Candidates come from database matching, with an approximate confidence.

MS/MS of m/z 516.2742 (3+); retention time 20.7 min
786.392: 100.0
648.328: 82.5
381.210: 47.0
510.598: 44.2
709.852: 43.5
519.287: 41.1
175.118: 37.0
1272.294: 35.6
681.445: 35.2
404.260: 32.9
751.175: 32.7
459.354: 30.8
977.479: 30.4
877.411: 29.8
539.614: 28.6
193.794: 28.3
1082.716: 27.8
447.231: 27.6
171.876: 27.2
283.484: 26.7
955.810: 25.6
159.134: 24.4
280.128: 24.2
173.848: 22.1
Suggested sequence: KGPSTVTDLEDTKR (0.99)
Modifications: none
Theoretical neutral mass: 1545.7999 Da
Matched intensity: 52%
Bond coverage: 7 of 13
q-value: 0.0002
Protein match: AP-2 complex subunit alpha-2 (AP2A2, O94973)
Species: Homo sapiens
Observed mass: 1545.801 Da
Order not shown by the fragments: G2-V6, T7-D8, T12-K13
Ions assigned:
786.392: 100.0 = b8
648.328: 82.5 = y5
381.210: 47.0 = y6²⁺
510.598: 44.2 = parent-NH3³⁺
709.852: 43.5 = y13²⁺
519.287: 41.1 = y4
175.118: 37.0 = y1
1272.294: 35.6 = ?
681.445: 35.2 = ?
404.260: 32.9 = y3
751.175: 32.7 = ?
459.354: 30.8 = ?
977.479: 30.4 = y8
877.411: 29.8 = ?
539.614: 28.6 = ?
193.794: 28.3 = ?
1082.716: 27.8 = ?
447.231: 27.6 = ?
171.876: 27.2 = ?
283.484: 26.7 = ?
955.810: 25.6 = ?
159.134: 24.4 = ?
280.128: 24.2 = ?
173.848: 22.1 = ?

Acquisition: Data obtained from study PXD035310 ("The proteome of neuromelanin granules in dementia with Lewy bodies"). Sample from Homo sapiens. The protease here was trypsin. Fragmentation was carried out by HCD, with Orbitrap Fusion Lumos as the instrument.